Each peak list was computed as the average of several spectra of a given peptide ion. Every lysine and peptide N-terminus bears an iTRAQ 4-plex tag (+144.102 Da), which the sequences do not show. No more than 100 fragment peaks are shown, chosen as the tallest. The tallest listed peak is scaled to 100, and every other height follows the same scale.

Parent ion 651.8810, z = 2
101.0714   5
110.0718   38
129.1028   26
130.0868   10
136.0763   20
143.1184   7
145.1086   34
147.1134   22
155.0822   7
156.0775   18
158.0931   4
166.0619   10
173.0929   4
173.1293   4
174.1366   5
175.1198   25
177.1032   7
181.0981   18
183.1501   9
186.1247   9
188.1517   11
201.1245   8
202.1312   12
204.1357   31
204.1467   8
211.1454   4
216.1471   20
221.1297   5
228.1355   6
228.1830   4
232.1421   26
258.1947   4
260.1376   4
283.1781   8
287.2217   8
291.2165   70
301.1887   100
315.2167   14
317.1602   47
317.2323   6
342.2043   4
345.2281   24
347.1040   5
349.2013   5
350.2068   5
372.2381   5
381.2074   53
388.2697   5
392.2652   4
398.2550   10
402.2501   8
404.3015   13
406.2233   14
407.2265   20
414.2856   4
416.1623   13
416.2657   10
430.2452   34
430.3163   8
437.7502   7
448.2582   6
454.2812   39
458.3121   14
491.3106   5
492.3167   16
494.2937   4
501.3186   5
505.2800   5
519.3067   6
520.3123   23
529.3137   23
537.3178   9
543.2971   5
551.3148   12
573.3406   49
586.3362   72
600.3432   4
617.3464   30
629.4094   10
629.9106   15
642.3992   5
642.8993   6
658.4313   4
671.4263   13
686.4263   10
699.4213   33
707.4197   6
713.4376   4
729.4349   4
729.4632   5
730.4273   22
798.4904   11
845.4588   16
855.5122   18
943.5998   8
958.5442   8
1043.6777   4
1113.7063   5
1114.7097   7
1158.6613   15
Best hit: SLLDIYYK
Conf.: near certain
Formula: C57[13C]6H99N11[15N]2O16
Theoretical neutral mass: 1301.7475 Da
Explained intensity: 26%
Backbone bonds with an ion: 7 of 7
Residues the ladder does not order: none
Fragment ions: 136.0763 is immonium Y, 145.1086 is intact tag, 204.1467 is a1, 232.1421 is b1, 291.2165 is y1, 317.2323 is a2, 342.2043 is internal-LLD, 345.2281 is b2, 430.3163 is a3, 454.2812 is y2, 458.3121 is b3, 573.3406 is b4, 617.3464 is y3, 658.4313 is a5, 686.4263 is b5, 730.4273 is y4, 845.4588 is y5, 958.5442 is y6

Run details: Derived from Plasmodium falciparum. Ion dissociation was performed by HCD.